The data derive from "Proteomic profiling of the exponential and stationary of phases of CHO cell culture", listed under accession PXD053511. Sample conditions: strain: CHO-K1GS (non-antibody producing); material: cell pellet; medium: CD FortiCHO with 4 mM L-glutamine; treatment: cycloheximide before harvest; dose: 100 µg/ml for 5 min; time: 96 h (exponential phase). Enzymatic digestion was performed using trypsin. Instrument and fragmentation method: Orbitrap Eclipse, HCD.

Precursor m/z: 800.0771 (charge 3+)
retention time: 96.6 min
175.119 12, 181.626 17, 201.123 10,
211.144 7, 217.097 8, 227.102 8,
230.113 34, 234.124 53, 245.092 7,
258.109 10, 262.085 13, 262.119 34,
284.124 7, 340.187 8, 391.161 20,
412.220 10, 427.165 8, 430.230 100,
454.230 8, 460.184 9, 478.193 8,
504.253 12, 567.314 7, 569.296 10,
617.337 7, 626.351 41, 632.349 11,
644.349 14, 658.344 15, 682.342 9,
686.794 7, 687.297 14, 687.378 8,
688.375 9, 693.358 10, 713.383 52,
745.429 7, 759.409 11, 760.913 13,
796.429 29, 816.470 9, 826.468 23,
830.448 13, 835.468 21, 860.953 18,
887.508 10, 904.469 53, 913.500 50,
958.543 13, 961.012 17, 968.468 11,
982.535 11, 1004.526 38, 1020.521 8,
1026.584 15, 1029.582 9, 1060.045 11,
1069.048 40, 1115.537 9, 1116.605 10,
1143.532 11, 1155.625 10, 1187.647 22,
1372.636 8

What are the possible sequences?
TQPLENLDGFQELSLSPVPADK, probability 99%

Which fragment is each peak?
| m/z | ion |
|---|---|
| 430.230 | y4 |
| 713.383 | y7 |
| 913.500 | y9 |
| 626.351 | y6 |
| 230.113 | b2 |
| 826.468 | y8 |
| 1026.584 | y10 |
| 968.468 | b9 |
| 412.220 | y4-H2O |
| 569.296 | b5 |
| 1155.625 | y11 |
| 682.342 | PLENLD internal |
| 1115.537 | b10 |
| 340.187 | PLE internal |
| 1372.636 | b12 |
| 454.230 | PLEN internal |
| 567.314 | PLENL internal |
| 284.124 | PAD internal |

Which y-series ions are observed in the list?
y4, y6, y7, y8, y9, y10 and y11.

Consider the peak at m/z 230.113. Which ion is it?
m/z 230.113 is due to b2, that is, the first 2 residues (TQ), charge 1+.